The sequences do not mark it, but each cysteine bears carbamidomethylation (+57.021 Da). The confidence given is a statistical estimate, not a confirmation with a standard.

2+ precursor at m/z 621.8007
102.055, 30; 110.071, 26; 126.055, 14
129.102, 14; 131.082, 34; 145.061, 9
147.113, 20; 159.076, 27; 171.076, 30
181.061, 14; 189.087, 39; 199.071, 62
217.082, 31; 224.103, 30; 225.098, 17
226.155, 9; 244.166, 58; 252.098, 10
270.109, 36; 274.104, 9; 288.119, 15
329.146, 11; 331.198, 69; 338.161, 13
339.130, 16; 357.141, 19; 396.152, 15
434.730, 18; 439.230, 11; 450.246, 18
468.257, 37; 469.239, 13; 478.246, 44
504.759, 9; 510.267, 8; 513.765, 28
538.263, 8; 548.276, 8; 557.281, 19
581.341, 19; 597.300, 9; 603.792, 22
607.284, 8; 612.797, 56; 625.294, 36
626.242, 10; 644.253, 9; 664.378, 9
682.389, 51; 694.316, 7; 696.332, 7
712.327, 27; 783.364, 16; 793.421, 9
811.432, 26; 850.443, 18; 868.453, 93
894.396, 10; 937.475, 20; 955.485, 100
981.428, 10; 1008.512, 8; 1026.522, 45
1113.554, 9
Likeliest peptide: ESASGETLHSPK
Estimated confidence: 0.99
Formula: C51H83N15O21
Calculated monoisotopic mass: 1241.5888 Da
Error: -1.6 ppm
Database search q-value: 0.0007
Source protein: Alpha-2-HS-glycoprotein (Ahsg, P29699)
Organism: Mus musculus
Precursor neutral mass: 1241.587 Da
Cleavage: one end was not made by the enzyme
Assignments: {"147.113": "y1", "244.166": "y2", "331.198": "y3", "468.257": "y4", "581.341": "y5", "682.389": "y6", "811.432": "y7", "868.453": "y8", "434.730": "y8^2", "955.485": "y9", "478.246": "y9^2", "1026.522": "y10", "513.765": "y10^2", "1113.554": "y11", "557.281": "y11^2", "217.082": "b2", "288.119": "b3", "129.102": "y1-H2O", "226.155": "y2-H2O", "450.246": "y4-H2O", "664.378": "y6-H2O", "793.421": "y7-H2O", "850.443": "y8-H2O", "937.475": "y9-H2O", "469.239": "y9-H2O^2", "1008.512": "y10-H2O", "504.759": "y10-H2O^2", "548.276": "y11-H2O^2", "199.071": "b2-H2O", "270.109": "b3-H2O", "357.141": "b4-H2O", "644.253": "b7-H2O", "894.396": "b9-H2O", "981.428": "b10-H2O", "102.055": "a1", "189.087": "a2", "612.797": "precursor-H2O^2", "131.082": "internal-SA-CO", "145.061": "internal-SG", "159.076": "internal-SA", "225.098": "internal-HS", "274.104": "internal-SGE", "439.230": "internal-TLHS", "110.071": "immonium H"}

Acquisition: The sample comes from Mus musculus. Conditions of this sample: material: blood plasma. The proteins had been digested by trypsin. How were the ions fragmented? By HCD.